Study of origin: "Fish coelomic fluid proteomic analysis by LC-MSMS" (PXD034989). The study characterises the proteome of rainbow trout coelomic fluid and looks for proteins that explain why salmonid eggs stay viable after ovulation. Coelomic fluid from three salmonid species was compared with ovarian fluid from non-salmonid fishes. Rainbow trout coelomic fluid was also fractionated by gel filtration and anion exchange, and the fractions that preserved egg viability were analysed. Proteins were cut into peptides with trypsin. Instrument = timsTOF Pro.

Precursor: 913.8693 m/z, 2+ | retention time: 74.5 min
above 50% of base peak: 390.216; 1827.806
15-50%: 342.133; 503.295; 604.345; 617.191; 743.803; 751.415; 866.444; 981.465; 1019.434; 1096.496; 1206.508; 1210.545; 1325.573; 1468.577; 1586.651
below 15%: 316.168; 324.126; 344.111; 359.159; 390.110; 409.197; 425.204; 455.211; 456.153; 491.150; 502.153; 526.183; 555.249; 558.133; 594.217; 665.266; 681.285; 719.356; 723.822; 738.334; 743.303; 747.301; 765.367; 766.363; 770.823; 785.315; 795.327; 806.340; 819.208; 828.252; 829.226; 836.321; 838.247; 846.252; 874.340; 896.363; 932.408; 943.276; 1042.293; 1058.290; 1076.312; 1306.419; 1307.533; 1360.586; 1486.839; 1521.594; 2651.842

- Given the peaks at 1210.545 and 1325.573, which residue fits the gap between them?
  The interval measures 115.028 and matches aspartate (D), residue mass 115.027.

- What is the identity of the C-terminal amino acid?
  K (lysine).

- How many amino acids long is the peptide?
  Peptide length = 15 residues.

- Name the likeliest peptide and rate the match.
  [Gln->pyro-Glu]-QETC[Carbamidomethyl]DNDDDFTIGWK 0.99

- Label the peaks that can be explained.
  y_3 390.216, y_9 1096.496, y_4 503.295, y_5 604.345, y_7 866.444, y_10 1210.545, y_8 981.465, y_6 751.415, y_12^2 iso1 743.803, y_12-NH3 1468.577, b_5 617.191, y_13 1586.651, y_11 1325.573, b_3 342.133, y_12^2 743.303, b_9 1076.312, y_13-NH3^2 785.315, b_9-H2O 1058.290, b_7 846.252, C[Carbamidomethyl]DN internal 390.110, b_7-NH3 829.226, b_8-H2O 943.276, b_4 502.153, b_11-H2O 1306.419, y_11-H2O 1307.533, y_7-NH3^2 425.204, b_7-H2O 828.252, y_2-NH3 316.168

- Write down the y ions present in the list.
  y3, y4, y5, y6, y7, y8, y9, y10, y11, y12 and y13.

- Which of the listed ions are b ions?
  b3, b4, b5, b7 and b9.

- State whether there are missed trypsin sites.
  Zero missed sites.